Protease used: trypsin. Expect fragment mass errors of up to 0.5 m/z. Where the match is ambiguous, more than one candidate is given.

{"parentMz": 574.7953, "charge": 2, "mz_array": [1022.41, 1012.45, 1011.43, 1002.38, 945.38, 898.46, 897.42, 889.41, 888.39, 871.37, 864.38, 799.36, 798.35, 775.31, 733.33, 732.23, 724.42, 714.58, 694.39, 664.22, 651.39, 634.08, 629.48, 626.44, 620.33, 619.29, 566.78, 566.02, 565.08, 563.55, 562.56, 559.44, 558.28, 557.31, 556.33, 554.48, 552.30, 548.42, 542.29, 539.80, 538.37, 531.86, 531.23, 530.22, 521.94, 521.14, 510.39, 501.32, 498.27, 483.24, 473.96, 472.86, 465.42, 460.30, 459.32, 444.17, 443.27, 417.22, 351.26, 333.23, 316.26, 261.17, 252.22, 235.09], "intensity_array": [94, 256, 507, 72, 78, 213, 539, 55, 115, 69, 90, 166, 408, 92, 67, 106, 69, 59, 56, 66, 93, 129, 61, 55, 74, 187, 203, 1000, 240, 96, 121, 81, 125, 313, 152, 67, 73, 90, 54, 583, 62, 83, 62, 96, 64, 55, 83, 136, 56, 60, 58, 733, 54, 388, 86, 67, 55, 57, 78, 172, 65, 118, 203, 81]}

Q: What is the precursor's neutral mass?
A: Evaluating 2 × (m/z − 1.00728) gives 1147.576 Da.

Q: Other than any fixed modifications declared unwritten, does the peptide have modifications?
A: No, nothing to report.

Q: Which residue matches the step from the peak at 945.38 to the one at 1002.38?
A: A difference of 57.00 is observed; it matches glycine (G), residue mass 57.02.

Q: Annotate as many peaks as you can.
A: {"261.17": "y3 +GGK", "651.39": "y6 +NYI", "798.35": "y7 +F", "897.42": "y8 +V", "1011.43": "y9 +N", "351.26": "b3 +HNV", "498.27": "b4 +F", "775.31": "b6 +NY", "888.39": "b7 +I", "945.38": "b8 +G", "1002.38": "b9 +G", "235.09": "b2-NH3", "333.23": "b3-H2O", "871.37": "b7-NH3", "566.02": "prec-H2O++", "799.36": "y7 isotope", "889.41": "b7 isotope", "898.46": "y8 isotope", "1012.45": "y9 isotope"}

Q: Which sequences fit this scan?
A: HNVFNYIGGK (very strong)

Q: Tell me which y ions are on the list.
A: y3, y6, y7, y8 and y9.

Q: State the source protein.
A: Rap guanine nucleotide exchange factor 2 (A0A8W8MXJ8), residues 791 to 800; number of other genes with the same peptide: 2.